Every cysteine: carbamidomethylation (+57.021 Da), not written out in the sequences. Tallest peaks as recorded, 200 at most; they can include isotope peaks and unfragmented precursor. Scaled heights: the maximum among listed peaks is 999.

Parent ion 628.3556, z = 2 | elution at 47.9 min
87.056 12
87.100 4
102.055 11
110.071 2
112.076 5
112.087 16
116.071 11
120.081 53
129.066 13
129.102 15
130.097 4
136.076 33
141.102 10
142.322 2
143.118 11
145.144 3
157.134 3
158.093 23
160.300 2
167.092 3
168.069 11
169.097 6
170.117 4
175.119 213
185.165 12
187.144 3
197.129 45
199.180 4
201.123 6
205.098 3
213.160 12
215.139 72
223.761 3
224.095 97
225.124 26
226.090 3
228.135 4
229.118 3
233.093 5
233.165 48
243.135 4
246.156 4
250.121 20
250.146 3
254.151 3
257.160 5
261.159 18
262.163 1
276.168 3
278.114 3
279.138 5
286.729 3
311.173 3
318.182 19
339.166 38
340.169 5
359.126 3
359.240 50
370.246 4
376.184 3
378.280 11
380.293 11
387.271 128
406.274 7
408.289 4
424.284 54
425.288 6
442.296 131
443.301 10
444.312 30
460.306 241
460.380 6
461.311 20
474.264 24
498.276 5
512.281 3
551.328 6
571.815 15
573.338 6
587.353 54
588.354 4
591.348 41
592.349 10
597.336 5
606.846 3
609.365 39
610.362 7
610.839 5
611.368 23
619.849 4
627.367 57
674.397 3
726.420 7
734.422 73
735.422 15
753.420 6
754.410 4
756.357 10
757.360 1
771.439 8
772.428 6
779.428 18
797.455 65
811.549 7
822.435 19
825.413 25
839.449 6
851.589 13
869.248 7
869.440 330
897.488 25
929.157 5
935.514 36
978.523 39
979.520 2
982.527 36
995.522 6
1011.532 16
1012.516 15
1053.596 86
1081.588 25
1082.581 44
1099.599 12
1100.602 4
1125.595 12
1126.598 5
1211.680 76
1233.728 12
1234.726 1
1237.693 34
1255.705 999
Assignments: 175.119 [y(1)] | 387.271 [y(3)] | 498.276 [y(9)^2] | 571.815 [y(10)^2] | 261.159 [b(2)] | 318.182 [b(3)] | 869.440 [b(8)] | 982.527 [b(9)] | 1081.588 [b(10)] | 158.093 [y(1)-NH3] | 257.160 [y(2)-NH3] | 370.246 [y(3)-NH3] | 822.435 [y(7)-NH3] | 978.523 [y(9)-NH3] | 1125.595 [y(10)-NH3] | 233.165 [a(2)] | 1053.596 [a(10)] | 619.849 [precursor-NH3^2] | 1255.705 [precursor] | 112.087 [immonium R-NH3] | 120.081 [immonium F] | 262.163 [b(2) iso1] | 979.520 [y(9)-NH3 iso1] | 1126.598 [y(10)-NH3 iso1]
Best hit: IFGVTTLDIVR and a sodium ion in place of a proton (+21.982 Da), position not fixed by the fragments 0.90
From protein: Malate dehydrogenase, mitochondrial (Mdh2, P08249)
Residues: 166-176
Protein's organism: Mus musculus
Measured neutral mass: 1254.697 Da

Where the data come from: Species of origin: Mus musculus. Sample conditions: strain: C57BL/6; material: knee joint cartilage; health: osteoarthritis (anterior cruciate ligament transection). The peptides result from digestion with trypsin. Acquired on Q Exactive HF.